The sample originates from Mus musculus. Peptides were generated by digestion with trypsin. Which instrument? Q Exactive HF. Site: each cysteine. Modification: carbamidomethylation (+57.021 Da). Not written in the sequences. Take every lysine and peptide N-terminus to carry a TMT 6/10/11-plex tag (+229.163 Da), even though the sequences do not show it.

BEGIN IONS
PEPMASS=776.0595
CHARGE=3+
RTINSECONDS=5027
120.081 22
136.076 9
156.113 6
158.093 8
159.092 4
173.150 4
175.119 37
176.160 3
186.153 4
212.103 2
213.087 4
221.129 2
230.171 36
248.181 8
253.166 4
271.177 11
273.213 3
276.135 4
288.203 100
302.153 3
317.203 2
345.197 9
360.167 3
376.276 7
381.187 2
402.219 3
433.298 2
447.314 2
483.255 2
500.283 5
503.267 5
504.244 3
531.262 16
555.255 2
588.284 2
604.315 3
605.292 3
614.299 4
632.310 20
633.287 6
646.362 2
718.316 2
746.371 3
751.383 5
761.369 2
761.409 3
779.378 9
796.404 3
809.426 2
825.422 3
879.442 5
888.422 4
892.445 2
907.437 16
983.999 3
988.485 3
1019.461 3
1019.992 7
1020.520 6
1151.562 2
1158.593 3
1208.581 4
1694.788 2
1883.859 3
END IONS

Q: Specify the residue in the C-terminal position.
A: It is arginine (R).

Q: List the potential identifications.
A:
  DGETFQLMGLYGREPDLR | very high

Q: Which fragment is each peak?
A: 120.081 -> immonium F, 136.076 -> immonium Y, 158.093 -> y1-NH3, 175.119 -> y1, 213.087 -> PD internal, 230.171 -> intact tag, 271.177 -> y2-NH3, 276.135 -> FQ internal, 288.203 -> y2, 302.153 -> LMG internal, 317.203 -> a1, 345.197 -> b1, 402.219 -> b2, 483.255 -> y4-NH3, 500.283 -> y4, 531.262 -> b3, 604.315 -> a4, 614.299 -> b4-H2O, 632.310 -> b4, 751.383 -> a5, 761.369 -> b5-H2O, 779.378 -> b5, 825.422 -> y7-NH3, 879.442 -> a6, 907.437 -> b6, 988.485 -> y8-NH3, 1019.992 -> b16(2+), 1020.520 -> b7, 1151.562 -> b8, 1158.593 -> y10-NH3, 1208.581 -> b9

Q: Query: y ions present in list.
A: y1, y2 and y4.

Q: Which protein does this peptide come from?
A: Novel member of the major urinary protein (Mup) gene family (CU041261.1-001, B0V388), residues 128 to 145.